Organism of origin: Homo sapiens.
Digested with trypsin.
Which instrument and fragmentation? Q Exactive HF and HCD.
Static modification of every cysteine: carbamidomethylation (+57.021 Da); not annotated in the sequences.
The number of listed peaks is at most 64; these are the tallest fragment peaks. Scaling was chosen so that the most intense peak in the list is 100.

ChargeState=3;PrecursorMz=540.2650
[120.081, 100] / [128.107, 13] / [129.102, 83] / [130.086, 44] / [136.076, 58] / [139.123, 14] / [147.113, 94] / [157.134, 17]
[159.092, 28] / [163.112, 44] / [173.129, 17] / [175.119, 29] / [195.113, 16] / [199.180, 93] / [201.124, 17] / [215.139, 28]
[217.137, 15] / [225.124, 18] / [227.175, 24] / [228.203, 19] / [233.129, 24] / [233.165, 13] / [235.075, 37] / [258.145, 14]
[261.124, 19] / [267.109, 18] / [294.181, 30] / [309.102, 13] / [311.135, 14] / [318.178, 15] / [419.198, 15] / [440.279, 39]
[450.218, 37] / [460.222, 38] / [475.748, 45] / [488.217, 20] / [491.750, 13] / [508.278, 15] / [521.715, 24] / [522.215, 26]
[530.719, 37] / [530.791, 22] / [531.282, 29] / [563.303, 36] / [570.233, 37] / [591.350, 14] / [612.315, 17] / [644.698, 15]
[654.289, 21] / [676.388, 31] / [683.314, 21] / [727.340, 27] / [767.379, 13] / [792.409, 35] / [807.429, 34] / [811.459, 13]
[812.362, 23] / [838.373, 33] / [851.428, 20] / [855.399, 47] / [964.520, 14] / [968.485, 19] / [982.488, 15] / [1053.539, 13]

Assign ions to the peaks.
147.11 -> y1+ +K | 450.22 -> y4+ +SSE | 563.30 -> y5+ +L | 676.39 -> y6+ +I | 807.43 -> y7+ +M | 570.23 -> b5+ | 683.31 -> b6+ +L | 812.36 -> b7+ +E | 129.10 -> y1-H2O+ | 130.09 -> y1-NH3+ | 258.15 -> y2-H2O+ | 460.22 -> y8-NH3++

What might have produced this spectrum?
LHGDM[Oxidation]LEMILSSEK (almost certain, 99%)

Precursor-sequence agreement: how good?
The calculated m/z is 540.2654, so the error is -0.7 ppm.

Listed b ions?
b5, b6 and b7.

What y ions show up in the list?
y1, y4, y5, y6 and y7.

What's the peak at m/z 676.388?
The peak at m/z 676.388 is y6+: the last 6 residues (ILSSEK), charge 1+.